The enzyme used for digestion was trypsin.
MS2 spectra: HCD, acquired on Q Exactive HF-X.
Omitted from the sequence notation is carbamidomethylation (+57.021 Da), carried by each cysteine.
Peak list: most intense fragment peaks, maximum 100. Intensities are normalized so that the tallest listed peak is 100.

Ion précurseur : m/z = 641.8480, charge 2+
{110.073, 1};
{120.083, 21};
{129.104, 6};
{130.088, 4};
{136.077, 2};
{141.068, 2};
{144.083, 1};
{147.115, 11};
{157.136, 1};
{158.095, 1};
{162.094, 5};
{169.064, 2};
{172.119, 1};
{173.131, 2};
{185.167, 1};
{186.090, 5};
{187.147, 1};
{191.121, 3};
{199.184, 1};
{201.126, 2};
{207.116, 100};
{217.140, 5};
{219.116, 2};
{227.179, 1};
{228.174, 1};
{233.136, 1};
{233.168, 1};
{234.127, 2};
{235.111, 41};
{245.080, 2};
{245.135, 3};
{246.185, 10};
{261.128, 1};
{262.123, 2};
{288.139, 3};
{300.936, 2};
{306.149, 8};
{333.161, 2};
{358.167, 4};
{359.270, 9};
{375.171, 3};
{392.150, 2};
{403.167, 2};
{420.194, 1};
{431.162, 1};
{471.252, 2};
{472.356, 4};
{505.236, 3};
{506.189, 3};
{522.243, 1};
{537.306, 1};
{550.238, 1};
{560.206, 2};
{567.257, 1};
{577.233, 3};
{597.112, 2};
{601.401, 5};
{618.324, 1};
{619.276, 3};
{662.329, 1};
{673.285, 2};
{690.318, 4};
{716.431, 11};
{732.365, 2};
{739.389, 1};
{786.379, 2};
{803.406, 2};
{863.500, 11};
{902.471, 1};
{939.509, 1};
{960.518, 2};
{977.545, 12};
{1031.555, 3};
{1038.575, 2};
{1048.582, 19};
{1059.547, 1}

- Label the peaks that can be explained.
  m/z 120.083: imm. F
m/z 129.104: y1-H2O+
m/z 130.088: y1-NH3+
m/z 147.115: y1+
m/z 158.095: internal AN-CO
m/z 186.090: internal AN
m/z 191.121: internal FA-CO
m/z 199.184: internal II-CO
m/z 207.116: a2+
m/z 219.116: internal FA
m/z 227.179: internal II
m/z 228.174: y2-H2O+
m/z 234.127: internal NF-CO
m/z 235.111: b2+
m/z 245.080: internal DE
m/z 246.185: y2+
m/z 262.123: internal NF
m/z 288.139: b3-H2O+
m/z 306.149: b3+
m/z 333.161: internal FAN
m/z 358.167: internal DEI
m/z 359.270: y3+
m/z 392.150: internal FDE
m/z 403.167: b4-NH3+
m/z 420.194: b4+
m/z 471.252: internal DEII
m/z 472.356: y4+
m/z 505.236: internal FDEI
m/z 550.238: b5-NH3+
m/z 601.401: y5+
m/z 716.431: y6+
m/z 863.500: y7+
m/z 960.518: y8-NH3+
m/z 977.545: y8+
m/z 1031.555: y9-NH3+
m/z 1048.582: y9+

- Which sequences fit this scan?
  SFANFDEIIVK (firm)

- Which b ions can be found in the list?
  b2, b3 and b4.

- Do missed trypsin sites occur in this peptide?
  None present.